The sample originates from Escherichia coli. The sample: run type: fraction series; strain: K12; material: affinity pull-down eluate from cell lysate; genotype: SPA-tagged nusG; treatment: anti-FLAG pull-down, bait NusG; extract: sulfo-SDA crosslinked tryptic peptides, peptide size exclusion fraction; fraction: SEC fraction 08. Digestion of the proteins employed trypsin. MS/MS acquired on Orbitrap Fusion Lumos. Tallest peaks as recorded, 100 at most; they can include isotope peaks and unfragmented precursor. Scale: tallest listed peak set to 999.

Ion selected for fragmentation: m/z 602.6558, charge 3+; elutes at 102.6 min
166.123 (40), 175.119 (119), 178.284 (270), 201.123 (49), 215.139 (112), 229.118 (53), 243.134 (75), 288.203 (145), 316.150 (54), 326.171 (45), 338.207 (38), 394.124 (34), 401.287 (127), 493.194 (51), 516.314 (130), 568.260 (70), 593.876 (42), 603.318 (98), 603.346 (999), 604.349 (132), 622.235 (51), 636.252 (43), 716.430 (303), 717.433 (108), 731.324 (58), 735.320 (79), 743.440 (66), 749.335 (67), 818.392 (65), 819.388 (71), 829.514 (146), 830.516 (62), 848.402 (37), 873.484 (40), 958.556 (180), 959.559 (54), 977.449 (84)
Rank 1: ELIDDYVELISDLIR
Confidence: 99%
Theoretical neutral mass: 1804.9458 Da; Intensity explained: 51%; Cleavages seen: 9 of 14; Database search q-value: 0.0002; Source protein: Transcriptional regulator MntR (mntR, Q8X7U4); Position in protein: 36-50; Protein's organism: Escherichia coli; Stretches of unproven order: E1-L2, I3-Y6, I10-S11
Explained peaks:
- 716.430: y6
- 958.556: y8
- 829.514: y7
- 288.203: y2
- 516.314: y4
- 401.287: y3
- 175.119: y1
- 215.139: a2
- 717.433: y6 iso1
- 977.449: b8
- 243.134: b2
- 568.260: b5-18
- 749.335: b6
- 830.516: y7 iso1
- 731.324: b6-18
- 959.559: y8 iso1
- 316.150: internal ISD
- 229.118: internal ID
- 493.194: internal DDYV
- 201.123: internal IS
- 338.207: b3-18
- 848.402: b7
- 394.124: internal DDY